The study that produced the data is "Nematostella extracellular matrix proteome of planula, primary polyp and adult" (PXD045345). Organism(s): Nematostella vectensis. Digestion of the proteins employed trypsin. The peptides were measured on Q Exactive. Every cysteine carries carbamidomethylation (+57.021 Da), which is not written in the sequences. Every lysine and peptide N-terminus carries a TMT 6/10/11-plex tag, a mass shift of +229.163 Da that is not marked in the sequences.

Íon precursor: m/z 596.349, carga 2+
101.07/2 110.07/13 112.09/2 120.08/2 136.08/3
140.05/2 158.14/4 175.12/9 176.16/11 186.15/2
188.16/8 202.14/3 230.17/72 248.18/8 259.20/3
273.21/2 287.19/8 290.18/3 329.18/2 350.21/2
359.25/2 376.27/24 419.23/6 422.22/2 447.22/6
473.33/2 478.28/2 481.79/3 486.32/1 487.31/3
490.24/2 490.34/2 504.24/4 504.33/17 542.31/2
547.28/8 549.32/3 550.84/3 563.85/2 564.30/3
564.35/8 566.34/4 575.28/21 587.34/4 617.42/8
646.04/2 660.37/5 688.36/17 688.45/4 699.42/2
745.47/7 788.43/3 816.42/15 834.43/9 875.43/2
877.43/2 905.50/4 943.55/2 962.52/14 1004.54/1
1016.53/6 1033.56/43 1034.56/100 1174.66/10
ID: GCGAIQK (99%)
Formula: C45[13C]8H92N12[15N]2O14S
Calculated monoisotopic mass: 1190.6847 Da
Matched intensity: 45%
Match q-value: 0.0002
Protein's organism: Nematostella vectensis
Measured neutral mass: 1190.683 Da
Residues the ladder does not order: none
Peaks accounted for: 101.07 (immonium Q) | 230.17 (intact tag) | 259.20 (a_1) | 287.19 (b_1) | 359.25 (y_1-NH3) | 376.27 (y_1) | 419.23 (a_2) | 447.22 (b_2) | 486.32 (y_2-H2O) | 487.31 (y_2-NH3) | 504.24 (b_3) | 504.33 (y_2) | 547.28 (a_4) | 575.28 (b_4) | 587.34 (prec-H2O++) | 617.42 (y_3) | 660.37 (a_5) | 688.36 (b_5) | 688.45 (y_4) | 745.47 (y_5) | 788.43 (a_6) | 816.42 (b_6) | 905.50 (y_6)